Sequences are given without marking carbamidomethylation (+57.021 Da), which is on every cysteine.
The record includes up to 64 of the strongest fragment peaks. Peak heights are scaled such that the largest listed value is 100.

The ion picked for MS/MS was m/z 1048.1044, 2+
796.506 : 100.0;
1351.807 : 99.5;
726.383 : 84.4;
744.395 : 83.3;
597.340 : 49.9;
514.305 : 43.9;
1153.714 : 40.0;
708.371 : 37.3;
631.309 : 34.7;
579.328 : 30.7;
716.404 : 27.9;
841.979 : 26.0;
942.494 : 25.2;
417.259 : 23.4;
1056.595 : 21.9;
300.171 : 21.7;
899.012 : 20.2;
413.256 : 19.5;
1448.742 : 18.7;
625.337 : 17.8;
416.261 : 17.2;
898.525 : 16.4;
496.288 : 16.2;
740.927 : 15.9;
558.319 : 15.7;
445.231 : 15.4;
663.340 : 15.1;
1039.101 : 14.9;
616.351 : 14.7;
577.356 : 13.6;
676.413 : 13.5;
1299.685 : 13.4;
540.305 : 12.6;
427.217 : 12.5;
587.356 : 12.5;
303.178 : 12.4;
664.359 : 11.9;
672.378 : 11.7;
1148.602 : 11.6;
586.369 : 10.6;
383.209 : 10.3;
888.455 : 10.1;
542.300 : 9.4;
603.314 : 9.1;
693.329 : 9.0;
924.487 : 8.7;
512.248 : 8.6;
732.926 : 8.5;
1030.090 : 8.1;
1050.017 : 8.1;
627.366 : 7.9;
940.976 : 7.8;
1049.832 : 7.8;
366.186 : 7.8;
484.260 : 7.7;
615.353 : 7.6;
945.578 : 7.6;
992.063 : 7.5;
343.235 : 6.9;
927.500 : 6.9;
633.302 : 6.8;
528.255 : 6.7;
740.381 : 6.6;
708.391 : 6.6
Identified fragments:
796.506 y7
1351.807 y12
726.383 b6-H2O
744.395 b6
597.340 b5-H2O
514.305 b4
1153.714 y10
716.404 a6
841.979 y15(2+)
942.494 b8
300.171 b2
413.256 b3
416.261 y3
898.525 y16(2+)
496.288 b4-H2O
740.927 y13(2+)
445.231 internal LTTE
1039.101 precursor-H2O(2+)
577.356 y10(2+)
676.413 y12(2+)
1299.685 b11
587.356 a5
303.178 y2
586.369 y5
924.487 b8-H2O
615.353 b5
Assignment: LWLTTEPTPLFPIGILQR
Match confidence: very strong, 99%
Calculated monoisotopic mass: 2094.1877 Da
Error: +3.1 ppm
Measured neutral mass: 2094.194 Da

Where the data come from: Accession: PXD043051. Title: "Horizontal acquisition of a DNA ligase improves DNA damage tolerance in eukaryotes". The sample was obtained from Adineta vaga. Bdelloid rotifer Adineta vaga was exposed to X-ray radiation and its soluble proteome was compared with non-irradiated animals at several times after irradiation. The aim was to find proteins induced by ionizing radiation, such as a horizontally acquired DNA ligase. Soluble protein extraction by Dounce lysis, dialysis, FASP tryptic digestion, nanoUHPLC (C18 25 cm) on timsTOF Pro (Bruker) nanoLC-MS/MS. Digestion enzyme: trypsin. Mass spectrometer: timsTOF Pro.